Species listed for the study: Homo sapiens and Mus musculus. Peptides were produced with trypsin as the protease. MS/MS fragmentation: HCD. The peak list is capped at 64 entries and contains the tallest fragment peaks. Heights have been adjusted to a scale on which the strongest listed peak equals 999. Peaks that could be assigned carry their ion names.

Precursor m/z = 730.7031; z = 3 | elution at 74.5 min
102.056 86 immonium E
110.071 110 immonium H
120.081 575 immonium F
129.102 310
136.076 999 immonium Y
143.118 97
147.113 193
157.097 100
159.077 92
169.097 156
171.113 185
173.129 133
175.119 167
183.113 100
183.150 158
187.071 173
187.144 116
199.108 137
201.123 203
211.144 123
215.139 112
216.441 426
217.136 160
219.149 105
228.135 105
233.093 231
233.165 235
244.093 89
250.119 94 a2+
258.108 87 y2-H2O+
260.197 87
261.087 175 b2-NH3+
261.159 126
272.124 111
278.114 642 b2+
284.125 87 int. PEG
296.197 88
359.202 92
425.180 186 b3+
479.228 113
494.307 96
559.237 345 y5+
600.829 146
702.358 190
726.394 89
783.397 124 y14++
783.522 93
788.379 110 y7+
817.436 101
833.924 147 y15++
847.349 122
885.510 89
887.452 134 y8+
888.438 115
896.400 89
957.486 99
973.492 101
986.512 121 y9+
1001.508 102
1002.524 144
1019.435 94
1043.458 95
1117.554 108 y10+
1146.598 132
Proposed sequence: YNFVTPLTHMVVTKPEGQE
Match probability: 99%
Alternatives: none close
Formula: C99H152N24O30S
Monoisotopic mass: 2189.0827 Da
Error: +2.2 ppm
Bond coverage: 9 of 18
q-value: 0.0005
Observed mass: 2189.087 Da
Peptide ends: one end was not made by the enzyme
Order not shown by the fragments: Y1-N2, P6-H9, T13-K14, P15-E19